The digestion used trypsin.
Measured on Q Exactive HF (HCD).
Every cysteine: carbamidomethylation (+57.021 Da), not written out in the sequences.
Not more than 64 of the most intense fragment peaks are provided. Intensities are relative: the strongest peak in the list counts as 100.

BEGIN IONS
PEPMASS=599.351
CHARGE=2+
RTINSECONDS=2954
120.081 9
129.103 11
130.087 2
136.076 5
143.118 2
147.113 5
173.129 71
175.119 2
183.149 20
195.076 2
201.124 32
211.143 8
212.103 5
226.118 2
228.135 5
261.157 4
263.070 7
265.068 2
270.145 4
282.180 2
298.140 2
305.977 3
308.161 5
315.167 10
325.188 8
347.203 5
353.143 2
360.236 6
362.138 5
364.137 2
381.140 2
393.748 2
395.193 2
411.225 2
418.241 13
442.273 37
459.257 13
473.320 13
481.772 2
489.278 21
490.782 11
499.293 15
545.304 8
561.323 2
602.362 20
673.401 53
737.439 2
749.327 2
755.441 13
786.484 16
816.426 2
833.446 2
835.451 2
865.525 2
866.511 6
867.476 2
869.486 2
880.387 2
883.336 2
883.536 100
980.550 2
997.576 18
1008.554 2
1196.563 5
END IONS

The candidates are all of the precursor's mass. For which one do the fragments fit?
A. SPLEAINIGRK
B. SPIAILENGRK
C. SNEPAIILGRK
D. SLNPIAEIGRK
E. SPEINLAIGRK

Candidate D: SLNPIAEIGRK. Matches among the b and y ions: 3 for A, 2 for B, 3 for C, 13 for D and 3 for E.

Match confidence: 99%
Labelled peaks: {"y1": 147.113, "y3": 360.236, "y4": 473.320, "y5": 602.362, "y6": 673.401, "y7": 786.484, "y7²⁺": 393.748, "y8": 883.536, "y8²⁺": 442.273, "y9": 997.576, "y9²⁺": 499.293, "b2": 201.124, "b3": 315.167, "y1-H2O": 129.103, "y1-NH3": 130.087, "y8-H2O": 865.525, "y8-NH3": 866.511, "y9-NH3": 980.550, "y9-NH3²⁺": 490.782, "b3-NH3": 298.140, "b4-NH3": 395.193, "a2": 173.129, "internal PI-CO": 183.149, "internal PI": 211.143, "internal NP": 212.103, "internal LN": 228.135, "internal PIA": 282.180, "internal LNP": 325.188, "internal PIAE": 411.225}